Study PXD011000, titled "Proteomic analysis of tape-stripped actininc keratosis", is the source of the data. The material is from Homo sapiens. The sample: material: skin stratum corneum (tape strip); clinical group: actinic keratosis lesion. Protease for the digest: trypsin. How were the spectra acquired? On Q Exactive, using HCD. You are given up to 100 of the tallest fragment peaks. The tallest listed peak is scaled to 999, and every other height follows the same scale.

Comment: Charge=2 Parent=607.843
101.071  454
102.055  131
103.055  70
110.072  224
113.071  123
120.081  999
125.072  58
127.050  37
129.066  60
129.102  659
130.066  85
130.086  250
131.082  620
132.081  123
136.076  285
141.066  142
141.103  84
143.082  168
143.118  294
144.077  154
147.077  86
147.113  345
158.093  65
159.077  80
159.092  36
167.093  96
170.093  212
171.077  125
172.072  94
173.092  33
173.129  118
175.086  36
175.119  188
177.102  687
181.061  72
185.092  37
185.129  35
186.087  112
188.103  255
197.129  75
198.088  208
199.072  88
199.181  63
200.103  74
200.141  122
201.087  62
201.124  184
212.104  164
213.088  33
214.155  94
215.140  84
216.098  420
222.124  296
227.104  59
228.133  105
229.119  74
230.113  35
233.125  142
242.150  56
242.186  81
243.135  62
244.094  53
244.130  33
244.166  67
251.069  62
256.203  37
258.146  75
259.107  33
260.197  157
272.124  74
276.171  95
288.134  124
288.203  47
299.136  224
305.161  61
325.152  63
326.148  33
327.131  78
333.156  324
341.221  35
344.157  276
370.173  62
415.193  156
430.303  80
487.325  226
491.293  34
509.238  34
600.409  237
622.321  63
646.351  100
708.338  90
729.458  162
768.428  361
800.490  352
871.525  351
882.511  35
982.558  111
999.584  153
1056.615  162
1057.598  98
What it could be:
1) [Carbamidomethyl]-TGQAAELGGLLK: 0.80
Interpreted peaks: y1-H2O 129.102; a1 131.082; imm Q 101.071; b2 216.098; y8 800.490; y9 871.525; y1 147.113; b3 344.157; a2 188.103; y1-NH3 130.086; y6 600.409; y5 487.325; b2-H2O 198.088; y7 729.458; y11 1056.615; y2 260.197; b4 415.193; y10 999.584; imm E 102.055; y10-NH3 982.558; LGG internal 228.133; y2-H2O 242.186; y4 430.303; b1 159.077; b3-NH3 327.131; AAE internal 272.124; LGGL internal 341.221; y10-H2O++ 491.293; b3-H2O 326.148